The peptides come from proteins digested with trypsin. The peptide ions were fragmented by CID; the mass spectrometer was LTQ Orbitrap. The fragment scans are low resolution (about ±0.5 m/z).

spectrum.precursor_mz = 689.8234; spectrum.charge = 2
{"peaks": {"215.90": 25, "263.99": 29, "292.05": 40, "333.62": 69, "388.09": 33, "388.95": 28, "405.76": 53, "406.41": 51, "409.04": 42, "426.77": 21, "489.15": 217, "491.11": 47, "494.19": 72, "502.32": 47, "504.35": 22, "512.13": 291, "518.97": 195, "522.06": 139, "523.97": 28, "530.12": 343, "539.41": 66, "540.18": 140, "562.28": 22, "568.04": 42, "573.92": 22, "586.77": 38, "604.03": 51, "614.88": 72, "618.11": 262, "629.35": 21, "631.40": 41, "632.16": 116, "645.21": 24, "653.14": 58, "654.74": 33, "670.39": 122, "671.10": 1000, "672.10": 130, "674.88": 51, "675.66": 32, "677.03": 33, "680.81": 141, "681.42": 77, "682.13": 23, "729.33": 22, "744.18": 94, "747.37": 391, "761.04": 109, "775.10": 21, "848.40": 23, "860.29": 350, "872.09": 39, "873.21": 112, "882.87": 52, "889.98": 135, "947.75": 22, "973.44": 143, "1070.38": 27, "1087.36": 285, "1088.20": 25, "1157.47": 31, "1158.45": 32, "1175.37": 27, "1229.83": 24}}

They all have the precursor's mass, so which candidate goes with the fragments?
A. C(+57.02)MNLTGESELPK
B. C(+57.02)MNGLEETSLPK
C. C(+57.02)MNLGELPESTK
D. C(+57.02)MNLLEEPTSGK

D, namely C(+57.02)MNLLEEPTSGK. Matched b and y ion counts: 7 for A, 4 for B, 6 for C and 13 for D.

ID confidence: 99%
Fragment annotation: a2 at 263.99, b2 at 292.05, b3-H2O at 388.09, y5 at 489.15, a4 at 491.11, b4 at 518.97, a5 at 604.03, y6 at 618.11, b5 at 632.16, precursor-H2O²⁺ at 680.81, y7-H2O at 729.33, b6-NH3 at 744.18, y7 at 747.37, b6 at 761.04, y8 at 860.29, b7-H2O at 872.09, b7-NH3 at 873.21, b7 at 889.98, y9 at 973.44, y10 at 1087.36, b10-H2O at 1157.47, b10-NH3 at 1158.45, b10 at 1175.37